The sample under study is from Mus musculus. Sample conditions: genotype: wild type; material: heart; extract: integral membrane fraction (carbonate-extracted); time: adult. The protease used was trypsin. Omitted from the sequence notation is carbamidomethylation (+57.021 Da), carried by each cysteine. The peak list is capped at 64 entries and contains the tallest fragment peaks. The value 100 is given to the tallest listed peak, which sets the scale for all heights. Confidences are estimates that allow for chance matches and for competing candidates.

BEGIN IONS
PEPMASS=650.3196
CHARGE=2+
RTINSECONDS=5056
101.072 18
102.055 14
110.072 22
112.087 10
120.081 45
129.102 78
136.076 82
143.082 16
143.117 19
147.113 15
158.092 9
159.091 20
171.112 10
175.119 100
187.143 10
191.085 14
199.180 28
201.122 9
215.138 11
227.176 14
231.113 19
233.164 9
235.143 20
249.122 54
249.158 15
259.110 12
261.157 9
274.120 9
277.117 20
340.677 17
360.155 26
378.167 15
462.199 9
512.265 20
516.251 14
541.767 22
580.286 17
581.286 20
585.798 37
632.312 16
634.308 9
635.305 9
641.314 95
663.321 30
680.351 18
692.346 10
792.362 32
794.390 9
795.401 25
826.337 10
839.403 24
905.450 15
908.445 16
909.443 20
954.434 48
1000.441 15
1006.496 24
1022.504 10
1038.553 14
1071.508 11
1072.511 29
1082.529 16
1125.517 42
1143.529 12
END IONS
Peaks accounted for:
ion	m/z
a1	102.055
imm. R-NH3	112.087
imm. F	120.081
y1-NH3	158.092
y1	175.119
int. TL-CO	187.143
int. TL	215.138
a2	249.122
b2-H2O	259.110
b2	277.117
y5++	340.677
b3-H2O	360.155
b3	378.167
y8++	512.265
y4-NH3	516.251
y9++	585.798
precursor-H2O++	641.314
y5-NH3	663.321
y5	680.351
y6-NH3	792.362
y7-NH3	905.450
y8-NH3	1006.496
b9	1125.517
Peptide: EFTLEFSRDR
Probability correct: 99%
Runners-up: none close
PTMs: none
Elemental formula: C57H86N16O19
Monoisotopic mass: 1298.6255 Da
Error: -0.7 ppm
Matched intensity: 46%
Bond coverage: 5 of 9
Observed mass: 1298.625 Da
Stretches of unproven order: L4-E5, F6-D9